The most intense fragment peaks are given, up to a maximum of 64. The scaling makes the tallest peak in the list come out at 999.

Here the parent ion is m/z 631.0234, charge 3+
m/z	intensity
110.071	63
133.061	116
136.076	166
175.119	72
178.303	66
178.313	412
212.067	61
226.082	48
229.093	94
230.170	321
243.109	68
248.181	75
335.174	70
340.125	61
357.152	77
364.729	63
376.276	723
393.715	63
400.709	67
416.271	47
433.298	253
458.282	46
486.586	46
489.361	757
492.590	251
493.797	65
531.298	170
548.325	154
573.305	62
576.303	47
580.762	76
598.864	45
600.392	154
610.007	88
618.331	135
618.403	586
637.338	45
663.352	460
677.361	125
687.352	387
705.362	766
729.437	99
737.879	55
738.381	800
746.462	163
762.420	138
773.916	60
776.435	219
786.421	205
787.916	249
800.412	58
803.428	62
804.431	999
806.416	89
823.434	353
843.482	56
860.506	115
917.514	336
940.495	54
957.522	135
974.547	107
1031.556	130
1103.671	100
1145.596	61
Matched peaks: 804.431 [b6]; 705.362 [b5]; 489.361 [y2]; 376.276 [y1]; 618.403 [y3]; 687.352 [b5-H2O]; 917.514 [b7]; 230.170 [tag ion]; 776.435 [a6]; 786.421 [b6-H2O]; 531.298 [b3]; 746.462 [y4]; 600.392 [y3-H2O]; 618.331 [b4]; 957.522 [y6-NH3]; 1031.556 [b8]; 860.506 [y5]; 974.547 [y6]; 729.437 [y4-NH3]; 229.093 [NN internal]; 357.152 [NNQ internal]; 243.109 [NQ internal]; 364.729 [y4-H2O 2+]; 1145.596 [b9]; 843.482 [y5-NH3]; 416.271 [b2]
Best candidate: (+229.16)-SVDSSVINNQELK(+229.16) (very high)
Modified residues: a TMT 6/10/11-plex tag on the N-terminus and a TMT 6/10/11-plex tag on K13
Mass error: +1.0 ppm
Share of listed intensity explained: 58%
Bond coverage: 11 of 12
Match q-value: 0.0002

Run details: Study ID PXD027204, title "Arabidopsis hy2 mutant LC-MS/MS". Organism: Arabidopsis thaliana. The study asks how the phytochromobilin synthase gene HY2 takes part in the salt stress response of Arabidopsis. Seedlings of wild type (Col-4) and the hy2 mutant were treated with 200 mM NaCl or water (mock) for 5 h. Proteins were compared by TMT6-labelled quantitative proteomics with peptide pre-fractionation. Experimental condition: strain: Col-4; material: seedlings; genotype: wild type; medium: half-strength Murashige and Skoog, 1% sucrose, agar; fraction: 5. Cleaved with trypsin. These are HCD spectra acquired on Orbitrap Fusion Lumos.